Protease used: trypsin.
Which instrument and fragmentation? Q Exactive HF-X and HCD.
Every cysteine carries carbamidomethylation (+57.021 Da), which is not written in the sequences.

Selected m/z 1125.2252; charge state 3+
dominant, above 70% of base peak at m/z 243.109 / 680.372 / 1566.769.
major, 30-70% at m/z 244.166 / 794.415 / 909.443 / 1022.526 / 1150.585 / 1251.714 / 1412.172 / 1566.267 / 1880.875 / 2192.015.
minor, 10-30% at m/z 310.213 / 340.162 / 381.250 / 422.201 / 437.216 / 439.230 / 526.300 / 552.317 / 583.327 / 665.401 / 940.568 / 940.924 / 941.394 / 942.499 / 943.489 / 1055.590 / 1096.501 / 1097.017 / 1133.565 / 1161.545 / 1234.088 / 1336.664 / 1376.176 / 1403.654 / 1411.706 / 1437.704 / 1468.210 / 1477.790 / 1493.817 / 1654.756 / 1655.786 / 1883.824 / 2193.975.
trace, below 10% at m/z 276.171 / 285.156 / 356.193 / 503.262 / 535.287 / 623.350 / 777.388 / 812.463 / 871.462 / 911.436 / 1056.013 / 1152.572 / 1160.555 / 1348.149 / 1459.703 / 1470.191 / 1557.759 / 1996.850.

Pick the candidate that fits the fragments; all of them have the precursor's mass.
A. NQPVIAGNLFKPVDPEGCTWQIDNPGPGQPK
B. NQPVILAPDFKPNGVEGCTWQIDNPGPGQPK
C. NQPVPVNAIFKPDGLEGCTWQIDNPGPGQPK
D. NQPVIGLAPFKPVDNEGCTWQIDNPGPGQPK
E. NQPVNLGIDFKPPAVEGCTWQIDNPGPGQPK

Answer: A
Matching the b and y ions to the spectrum gives 27 for A, 19 for B, 17 for C, 18 for D and 16 for E.

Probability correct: 99%
Labelled peaks: 243.109: b2, 680.372: b7, 1566.769: y29++ iso1, 909.443: y9, 1880.875: y17, 794.415: b8, 1022.526: y10, 1566.267: y29++, 244.166: y2, 1150.585: y11, 2192.015: y20, 526.300: y5, 1336.664: y12, 1411.706: y26++, 310.213: internal PVI, 552.317: b5, 439.230: b4, 340.162: b3, 1376.176: y25++, 940.924: y17++, 437.216: internal PGPGQ, 1437.704: y13, 1493.817: b14, 381.250: internal PVIA, 583.327: y6, 1468.210: y27++, 1654.756: y15, 1133.565: y11-NH3, 1096.501: y20++, 422.201: b4-NH3, 1234.088: y22++, 535.287: b5-NH3, 1160.555: y21++, 623.350: b6, 503.262: y10-NH3++, 777.388: b8-NH3, 356.193: internal IAGN, 1557.759: y29-NH3++, 276.171: internal FK, 285.156: internal GNL, 1459.703: y27-NH3++